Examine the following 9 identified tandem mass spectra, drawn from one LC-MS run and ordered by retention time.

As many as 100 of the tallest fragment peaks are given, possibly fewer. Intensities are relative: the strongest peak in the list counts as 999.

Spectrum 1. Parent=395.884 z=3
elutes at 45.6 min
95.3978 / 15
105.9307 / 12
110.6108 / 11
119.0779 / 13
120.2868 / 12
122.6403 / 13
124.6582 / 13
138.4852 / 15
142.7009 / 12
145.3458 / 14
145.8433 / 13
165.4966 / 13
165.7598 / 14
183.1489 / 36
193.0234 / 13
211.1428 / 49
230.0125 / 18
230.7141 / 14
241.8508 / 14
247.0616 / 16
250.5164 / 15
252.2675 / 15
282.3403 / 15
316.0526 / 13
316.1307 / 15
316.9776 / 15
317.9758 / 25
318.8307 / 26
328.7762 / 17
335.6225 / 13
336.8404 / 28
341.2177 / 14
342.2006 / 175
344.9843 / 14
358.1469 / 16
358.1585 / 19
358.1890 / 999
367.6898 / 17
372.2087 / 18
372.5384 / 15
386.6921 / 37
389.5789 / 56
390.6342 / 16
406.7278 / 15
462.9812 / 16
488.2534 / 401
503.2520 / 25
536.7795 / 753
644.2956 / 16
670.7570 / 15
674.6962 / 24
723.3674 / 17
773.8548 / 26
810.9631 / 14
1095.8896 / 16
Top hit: LPYEPPRRSA
Assignment confidence: highly likely, 90%
Also possible: nothing close
Molecular formula: C53H84N16O15 | Calculated monoisotopic mass: 1184.6302 Da | Matched intensity: 75% | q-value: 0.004 | Observed mass: 1184.630 Da | Order taken from the database: P5-A10
Peak assignments: {"183.1489": "a2", "211.1428": "b2", "342.2006": "y6^2", "358.1890": "y9^3", "406.7278": "y7^2", "488.2534": "y8^2", "503.2520": "b4", "536.7795": "y9^2"}

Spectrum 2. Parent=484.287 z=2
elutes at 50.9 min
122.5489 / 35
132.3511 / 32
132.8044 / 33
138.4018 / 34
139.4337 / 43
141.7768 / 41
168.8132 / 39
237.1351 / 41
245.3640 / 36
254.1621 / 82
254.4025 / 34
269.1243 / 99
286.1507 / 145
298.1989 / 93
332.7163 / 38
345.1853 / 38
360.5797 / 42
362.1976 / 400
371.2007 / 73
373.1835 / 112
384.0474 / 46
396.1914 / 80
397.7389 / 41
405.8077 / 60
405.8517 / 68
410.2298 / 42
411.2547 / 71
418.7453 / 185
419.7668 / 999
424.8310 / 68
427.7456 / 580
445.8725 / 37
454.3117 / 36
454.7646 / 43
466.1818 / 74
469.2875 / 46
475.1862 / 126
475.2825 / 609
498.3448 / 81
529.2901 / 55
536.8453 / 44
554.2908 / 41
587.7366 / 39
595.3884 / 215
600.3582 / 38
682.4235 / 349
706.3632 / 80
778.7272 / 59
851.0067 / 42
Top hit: ERSPPRIL
Assignment confidence: almost certain, 99%
Also possible: nothing close
Molecular formula: C42H74N14O12 | Calculated monoisotopic mass: 966.5611 Da | Matched intensity: 63% | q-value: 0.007 | Observed mass: 966.559 Da | Order taken from the database: P5-R6
Peak assignments: {"254.1621": "int(PR)", "269.1243": "b2-17", "286.1507": "b2", "298.1989": "y5^2", "332.7163": "y6-18^2", "345.1853": "a3", "362.1976": "b6^2", "373.1835": "b3", "410.2298": "b7-17^2", "411.2547": "y7-17^2", "418.7453": "b7^2", "419.7668": "y7^2", "475.2825": "parent-18^2", "498.3448": "y4", "595.3884": "y5", "682.4235": "y6", "706.3632": "b6-17"}

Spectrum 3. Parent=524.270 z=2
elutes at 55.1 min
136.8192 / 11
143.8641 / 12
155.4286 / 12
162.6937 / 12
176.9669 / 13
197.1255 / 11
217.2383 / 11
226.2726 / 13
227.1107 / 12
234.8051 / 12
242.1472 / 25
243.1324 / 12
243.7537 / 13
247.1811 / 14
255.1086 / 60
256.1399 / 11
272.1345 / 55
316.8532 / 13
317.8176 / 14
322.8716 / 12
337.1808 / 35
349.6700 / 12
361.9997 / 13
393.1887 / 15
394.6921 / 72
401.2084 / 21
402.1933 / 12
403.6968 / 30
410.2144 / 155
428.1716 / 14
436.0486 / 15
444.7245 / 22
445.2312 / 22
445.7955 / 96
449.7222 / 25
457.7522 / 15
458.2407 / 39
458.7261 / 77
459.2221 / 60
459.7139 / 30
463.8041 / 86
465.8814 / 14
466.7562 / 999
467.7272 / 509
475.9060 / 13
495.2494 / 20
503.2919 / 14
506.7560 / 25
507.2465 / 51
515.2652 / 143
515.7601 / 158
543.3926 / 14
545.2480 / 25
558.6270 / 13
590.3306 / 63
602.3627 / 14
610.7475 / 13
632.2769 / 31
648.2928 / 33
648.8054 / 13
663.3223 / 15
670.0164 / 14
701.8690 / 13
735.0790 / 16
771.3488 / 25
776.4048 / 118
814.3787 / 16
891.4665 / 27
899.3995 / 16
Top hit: DRWSSRQL
Assignment confidence: almost certain, 99%
Also possible: nothing close
Molecular formula: C44H70N16O14 | Calculated monoisotopic mass: 1046.5257 Da | Matched intensity: 54% | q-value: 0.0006 | Observed mass: 1046.525 Da | Order taken from the database: none
Peak assignments: {"243.1324": "y2-17", "255.1086": "b2-17", "272.1345": "b2", "394.6921": "b6^2", "449.7222": "b7-18^2", "457.7522": "y7-18^2", "458.2407": "y7-17^2", "458.7261": "b7^2", "466.7562": "y7^2", "503.2919": "y4", "515.2652": "parent-18^2", "515.7601": "parent-17^2", "545.2480": "b4", "590.3306": "y5", "632.2769": "b5", "771.3488": "b6-17", "776.4048": "y6", "899.3995": "b7-17"}

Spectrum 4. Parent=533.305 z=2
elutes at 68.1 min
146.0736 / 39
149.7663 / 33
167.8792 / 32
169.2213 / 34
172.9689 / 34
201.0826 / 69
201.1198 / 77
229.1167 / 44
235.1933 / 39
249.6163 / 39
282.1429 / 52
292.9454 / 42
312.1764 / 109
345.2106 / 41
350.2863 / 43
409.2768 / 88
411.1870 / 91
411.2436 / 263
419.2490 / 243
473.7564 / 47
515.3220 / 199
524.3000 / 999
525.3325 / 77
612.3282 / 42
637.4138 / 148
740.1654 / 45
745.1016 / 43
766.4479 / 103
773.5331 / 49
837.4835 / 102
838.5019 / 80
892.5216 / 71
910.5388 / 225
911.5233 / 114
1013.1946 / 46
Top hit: EVAELLVRH
Assignment confidence: almost certain, 99%
Also possible: nothing close
Molecular formula: C47H80N14O14 | Calculated monoisotopic mass: 1064.5978 Da | Matched intensity: 66% | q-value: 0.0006 | Observed mass: 1064.595 Da | Order taken from the database: E1-V2
Peak assignments: {"201.1198": "a2", "229.1167": "b2", "282.1429": "b3-18", "312.1764": "y2", "411.1870": "b4-18", "411.2436": "y3", "419.2490": "y7^2", "524.3000": "parent-18^2", "637.4138": "y5", "766.4479": "y6", "837.4835": "y7", "892.5216": "b8-18", "910.5388": "b8"}

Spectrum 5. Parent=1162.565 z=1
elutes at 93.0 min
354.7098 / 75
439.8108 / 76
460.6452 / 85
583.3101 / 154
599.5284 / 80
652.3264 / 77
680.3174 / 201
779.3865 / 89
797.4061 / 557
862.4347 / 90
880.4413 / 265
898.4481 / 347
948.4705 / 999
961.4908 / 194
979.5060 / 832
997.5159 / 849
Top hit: DVPDGTLVTVM[+15.9949]
Assignment confidence: highly likely, 90%
Also possible: nothing close
Molecular formula: C49H83N11O19S | Calculated monoisotopic mass: 1161.5587 Da | Matched intensity: 86% | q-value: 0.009 | Observed mass: 1161.558 Da | Order taken from the database: D1-V2, P3-V8
Peak assignments: {"583.3101": "int(PDGTLV)", "680.3174": "b7-18", "779.3865": "b8-18", "797.4061": "b8", "880.4413": "b9-18", "898.4481": "b9", "948.4705": "y9", "979.5060": "b10-18", "997.5159": "b10"}

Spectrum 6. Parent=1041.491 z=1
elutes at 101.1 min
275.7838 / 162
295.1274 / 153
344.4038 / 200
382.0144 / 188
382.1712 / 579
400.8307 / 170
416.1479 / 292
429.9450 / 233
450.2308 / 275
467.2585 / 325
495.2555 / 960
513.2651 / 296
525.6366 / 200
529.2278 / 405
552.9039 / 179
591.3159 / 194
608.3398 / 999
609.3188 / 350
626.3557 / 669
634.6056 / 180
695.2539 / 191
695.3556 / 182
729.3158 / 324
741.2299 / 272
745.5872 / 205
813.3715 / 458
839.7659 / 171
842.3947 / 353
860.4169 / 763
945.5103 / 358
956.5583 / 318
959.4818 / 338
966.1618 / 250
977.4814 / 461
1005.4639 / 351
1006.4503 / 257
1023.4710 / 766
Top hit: EVNGLISM[+15.9949]Y
Assignment confidence: almost certain, 99%
Also possible: nothing close
Molecular formula: C45H72N10O16S | Calculated monoisotopic mass: 1040.4848 Da | Matched intensity: 53% | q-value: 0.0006 | Observed mass: 1040.484 Da | Order taken from the database: E1-V2, N3-L5, S7-M8
Peak assignments: {"382.1712": "b4-18", "416.1479": "y3", "495.2555": "b5-18", "513.2651": "b5", "529.2278": "y4", "608.3398": "b6-18", "609.3188": "b6-17", "626.3557": "b6", "813.3715": "y7", "842.3947": "b8-18", "860.4169": "b8", "1023.4710": "parent-18"}

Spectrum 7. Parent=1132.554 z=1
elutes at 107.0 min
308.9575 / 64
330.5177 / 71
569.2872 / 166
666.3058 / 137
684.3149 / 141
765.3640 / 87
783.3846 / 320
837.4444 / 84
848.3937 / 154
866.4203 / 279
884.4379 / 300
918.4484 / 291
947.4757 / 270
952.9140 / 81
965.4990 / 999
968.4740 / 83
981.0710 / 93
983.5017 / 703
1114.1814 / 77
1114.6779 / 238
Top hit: DVPDGTVVTVM
Assignment confidence: almost certain, 99%
Also possible: nothing close
Molecular formula: C48H81N11O18S | Calculated monoisotopic mass: 1131.5482 Da | Matched intensity: 74% | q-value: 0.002 | Observed mass: 1131.547 Da | Order taken from the database: D1-V2, P3-V7
Peak assignments: {"569.2872": "int(PDGTVV)", "666.3058": "b7-18", "684.3149": "b7", "765.3640": "b8-18", "783.3846": "b8", "866.4203": "b9-18", "884.4379": "b9", "918.4484": "y9", "965.4990": "b10-18", "983.5017": "b10"}

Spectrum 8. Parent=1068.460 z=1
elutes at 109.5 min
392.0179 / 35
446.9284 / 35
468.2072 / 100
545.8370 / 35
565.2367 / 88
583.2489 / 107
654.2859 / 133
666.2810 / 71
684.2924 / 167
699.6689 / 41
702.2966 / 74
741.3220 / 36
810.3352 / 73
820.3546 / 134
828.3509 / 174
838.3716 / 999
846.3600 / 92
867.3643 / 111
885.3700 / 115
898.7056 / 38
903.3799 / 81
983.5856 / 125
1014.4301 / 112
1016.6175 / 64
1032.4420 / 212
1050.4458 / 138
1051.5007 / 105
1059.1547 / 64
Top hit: ETPSWTGSGF
Assignment confidence: almost certain, 99%
Also possible: nothing close
Molecular formula: C48H65N11O17 | Calculated monoisotopic mass: 1067.4560 Da | Matched intensity: 64% | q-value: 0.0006 | Observed mass: 1067.453 Da | Order taken from the database: E1-T2, T6-S8
Peak assignments: {"468.2072": "y5", "583.2489": "b5-18", "654.2859": "y6", "684.2924": "b6-18", "741.3220": "y7", "820.3546": "y8-18", "828.3509": "b8-18", "838.3716": "y8", "846.3600": "b8", "885.3700": "b9-18", "903.3799": "b9", "1050.4458": "parent-18"}

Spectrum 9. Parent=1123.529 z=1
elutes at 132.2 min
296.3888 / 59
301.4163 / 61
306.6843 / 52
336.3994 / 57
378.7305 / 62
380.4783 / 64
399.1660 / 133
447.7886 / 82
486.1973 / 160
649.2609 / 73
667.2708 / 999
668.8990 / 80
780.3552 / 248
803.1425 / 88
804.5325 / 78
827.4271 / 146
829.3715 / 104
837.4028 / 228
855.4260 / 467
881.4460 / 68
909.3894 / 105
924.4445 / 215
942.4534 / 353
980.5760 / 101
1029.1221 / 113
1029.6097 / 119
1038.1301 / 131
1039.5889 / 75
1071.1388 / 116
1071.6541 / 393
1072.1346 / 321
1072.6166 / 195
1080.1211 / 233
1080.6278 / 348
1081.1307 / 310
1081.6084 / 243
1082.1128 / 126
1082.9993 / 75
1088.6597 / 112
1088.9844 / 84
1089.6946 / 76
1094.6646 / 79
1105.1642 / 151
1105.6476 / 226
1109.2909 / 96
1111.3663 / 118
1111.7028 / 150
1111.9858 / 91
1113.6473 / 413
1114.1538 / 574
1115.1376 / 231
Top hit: LTELPDWSY
Assignment confidence: almost certain, 99%
Also possible: nothing close
Molecular formula: C53H74N10O17 | Calculated monoisotopic mass: 1122.5233 Da | Matched intensity: 31% | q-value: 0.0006 | Observed mass: 1122.522 Da | Order taken from the database: L1-T2, P5-W7
Peak assignments: {"399.1660": "int(PDW)", "486.1973": "int(PDWS)", "649.2609": "y5-18", "667.2708": "y5", "780.3552": "y6", "827.4271": "a7", "855.4260": "b7", "909.3894": "y7", "924.4445": "b8-18", "942.4534": "b8"}

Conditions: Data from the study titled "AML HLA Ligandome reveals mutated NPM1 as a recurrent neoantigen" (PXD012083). organism=Homo sapiens. The study profiles HLA class I and class II (HLA-DR) ligandomes of primary acute myeloid leukemia tumor samples and two AML cell lines to look for endogenous neoantigens from recurrent shared mutations such as NPM1. Thirteen patient PBMC samples were each measured three times with complementary acquisition methods on an Orbitrap Elite, and the cell lines were measured on a Fusion Lumos. The sample: material: peripheral blood mononuclear cells; clinical group: acute myeloid leukemia; extract: HLA-bound peptides (immunoprecipitation). The peptides went into the measurement without being digested by a protease. Fragmentation | CID.